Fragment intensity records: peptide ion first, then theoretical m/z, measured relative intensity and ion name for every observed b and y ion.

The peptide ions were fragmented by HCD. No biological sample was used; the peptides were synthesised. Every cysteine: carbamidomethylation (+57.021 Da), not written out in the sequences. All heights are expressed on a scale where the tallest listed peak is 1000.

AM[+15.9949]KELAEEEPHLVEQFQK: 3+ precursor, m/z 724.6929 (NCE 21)
514.780 500 y(8)^2+, 563.306 1000 y(9)^2+, 792.389 500 y(13)^2+, 913.452 1000 y(15)^2+, 977.499 1000 y(16)^2+

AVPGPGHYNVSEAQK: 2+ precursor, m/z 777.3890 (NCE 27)
346.208 10 y(3), 615.299 70 y(11)^2+, 643.810 30 y(12)^2+, 692.336 1000 y(13)^2+, 938.458 20 y(8)
1383.665 30 y(13)

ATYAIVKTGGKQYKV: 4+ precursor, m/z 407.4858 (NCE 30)
118.086 150 y(1), 173.092 230 b(2), 246.181 170 y(2), 336.155 130 b(3), 407.584 60 y(11)^3+
409.245 70 y(3), 431.263 80 y(12)^3+, 440.748 110 y(8)^2+, 485.617 130 y(13)^3+, 504.795 470 y(9)^2+
519.300 40 y(14)^3+, 520.277 70 b(5), 537.303 70 y(4), 545.816 80 b(11)^2+, 554.330 480 y(10)^2+
610.872 500 y(11)^2+, 646.390 1000 y(12)^2+, 727.922 40 y(13)^2+, 779.441 210 y(7), 880.489 510 y(8)
1008.584 210 y(9), 1107.652 40 y(10)

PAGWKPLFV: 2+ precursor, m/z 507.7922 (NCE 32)
118.086 320 y(1), 169.097 770 b(2), 226.119 360 b(3), 265.155 1000 y(2), 319.176 60 b(6)^2+
375.719 180 b(7)^2+, 412.198 320 b(4), 449.253 190 b(8)^2+, 475.292 970 y(4), 540.293 330 b(5)
603.386 260 y(5), 637.346 100 b(6), 750.430 390 b(7), 789.466 80 y(6), 846.487 500 y(7)
897.498 230 b(8), 917.524 680 y(8)

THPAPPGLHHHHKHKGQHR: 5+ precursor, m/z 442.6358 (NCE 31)
175.119 270 y(1), 239.114 450 b(2), 249.133 20 y(4)^2+, 252.632 90 b(5)^2+, 301.158 10 b(6)^2+
312.178 30 y(2), 313.180 100 y(5)^2+, 336.167 180 b(3), 343.193 80 y(8)^3+, 381.710 250 y(6)^2+
388.880 50 y(9)^3+, 407.204 240 b(4), 434.566 100 y(10)^3+, 440.236 30 y(3), 445.757 110 y(7)^2+
480.252 150 y(11)^3+, 497.258 290 y(4), 504.257 130 b(5), 514.286 200 y(8)^2+, 517.947 40 y(12)^3+
536.954 230 y(13)^3+, 569.305 1000 y(14)^3+, 582.816 170 y(9)^2+, 601.656 780 y(15)^3+, 625.353 240 y(5)
651.345 150 y(10)^2+, 658.331 30 b(7), 719.875 60 y(11)^2+, 762.412 180 y(6), 804.928 60 y(13)^2+
853.454 140 y(14)^2+, 890.507 40 y(7), 1027.566 30 y(8)

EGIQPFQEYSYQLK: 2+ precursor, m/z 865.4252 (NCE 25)
147.113 30 y(1), 187.071 60 b(2), 260.197 40 y(2), 300.155 110 b(3), 388.255 30 y(3)
428.214 150 b(4), 551.319 40 y(4), 638.351 70 y(5), 651.822 240 y(10)^2+, 672.335 10 b(6)
715.851 120 y(11)^2+, 772.393 10 y(12)^2+, 800.394 10 b(7), 801.414 90 y(6), 930.457 110 y(7)
1058.515 80 y(8), 1092.500 10 b(9), 1205.584 50 y(9), 1302.636 1000 y(10), 1430.695 40 y(11)

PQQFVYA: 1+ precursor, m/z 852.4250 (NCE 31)
226.119 500 b(2), 354.177 1000 b(3), 501.246 770 b(4), 600.314 280 b(5)

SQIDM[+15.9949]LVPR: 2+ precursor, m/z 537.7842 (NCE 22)
175.119 30 y(1), 216.098 860 b(2), 272.172 1000 y(2), 329.182 170 b(3), 371.240 160 y(3)
430.239 110 y(7)^2+, 444.209 40 b(4), 484.324 70 y(4), 494.268 50 y(8)^2+, 591.244 30 b(5)
631.360 90 y(5), 704.328 100 b(6), 746.387 470 y(6), 803.397 320 b(7), 859.471 680 y(7)

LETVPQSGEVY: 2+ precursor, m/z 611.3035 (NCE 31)
182.081 1000 y(1), 243.134 450 b(2), 281.150 240 y(2), 344.182 410 b(3), 443.250 90 b(4)
554.246 20 y(5), 668.361 20 b(6), 682.304 30 y(6), 779.357 590 y(7), 878.425 120 y(8)
941.457 110 b(9), 979.473 40 y(9), 1040.526 50 b(10)

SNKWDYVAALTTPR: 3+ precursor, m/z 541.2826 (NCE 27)
175.119 30 y(1), 202.082 20 b(2), 237.637 10 y(4)^2+, 272.172 80 y(2), 294.179 80 y(5)^2+
316.145 10 b(5)^2+, 330.177 20 b(3), 365.216 20 y(7)^2+, 373.219 230 y(3), 397.677 70 b(6)^2+
447.211 100 b(7)^2+, 474.267 1000 y(4), 482.730 150 b(8)^2+, 516.257 20 b(4), 518.248 90 b(9)^2+
574.790 20 b(10)^2+, 587.351 600 y(5), 625.314 40 b(11)^2+, 631.283 90 b(5), 658.388 520 y(6)
710.883 10 y(12)^2+, 729.425 650 y(7), 794.347 430 b(6), 828.494 30 y(8), 893.415 200 b(7)
964.452 130 b(8), 1035.489 210 b(9), 1148.573 10 b(10)

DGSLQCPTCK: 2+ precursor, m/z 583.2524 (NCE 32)
147.113 140 y(1), 173.056 180 b(2), 260.088 580 b(3), 307.143 300 y(2), 373.172 90 b(4)
397.170 90 y(6)^2+, 408.191 150 y(3), 453.712 30 y(7)^2+, 501.230 60 b(5), 505.244 990 y(4)
661.261 60 b(6), 665.275 1000 y(5), 793.333 660 y(6), 906.417 260 y(7), 993.449 80 y(8)
1050.471 60 y(9)

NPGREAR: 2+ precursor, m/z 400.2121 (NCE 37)
175.119 810 y(1), 212.103 100 b(2), 246.156 1000 y(2), 294.664 60 y(5)^2+, 343.191 620 y(6)^2+
375.199 280 y(3), 425.226 120 b(4), 554.268 270 b(5), 588.321 60 y(5), 625.305 100 b(6)